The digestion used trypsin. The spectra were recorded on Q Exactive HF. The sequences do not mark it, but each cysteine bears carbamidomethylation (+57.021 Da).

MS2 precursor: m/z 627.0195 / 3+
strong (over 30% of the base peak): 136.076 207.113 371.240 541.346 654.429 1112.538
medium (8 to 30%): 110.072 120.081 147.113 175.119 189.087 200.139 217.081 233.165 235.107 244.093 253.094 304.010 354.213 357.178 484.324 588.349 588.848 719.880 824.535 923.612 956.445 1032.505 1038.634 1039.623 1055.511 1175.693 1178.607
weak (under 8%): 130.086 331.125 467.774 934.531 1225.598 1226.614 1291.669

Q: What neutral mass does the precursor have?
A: Neutral mass: 1878.037 Da; formula: (m/z − 1.00728) × 3.

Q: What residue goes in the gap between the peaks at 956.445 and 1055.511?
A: It works out to 99.066, which fits valine (V) (residue mass 99.068).

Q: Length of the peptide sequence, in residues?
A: Residue count: 17.

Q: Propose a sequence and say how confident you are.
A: AYDQLIHDVGILGLPVR (99%)

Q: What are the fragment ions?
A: 110.07: immonium H, 136.08: immonium Y, 175.12: y1, 207.11: a2, 235.11: b2, 244.09: internal DQ, 253.09: internal HD, 354.21: y3-NH3, 357.18: internal DQL, 371.24: y3, 484.32: y4, 541.35: y5, 588.35: y11++, 588.85: y11++ 13C, 654.43: y6, 824.54: y8, 923.61: y9, 956.45: b8, 1038.63: y10, 1055.51: b9, 1112.54: b10, 1175.69: y11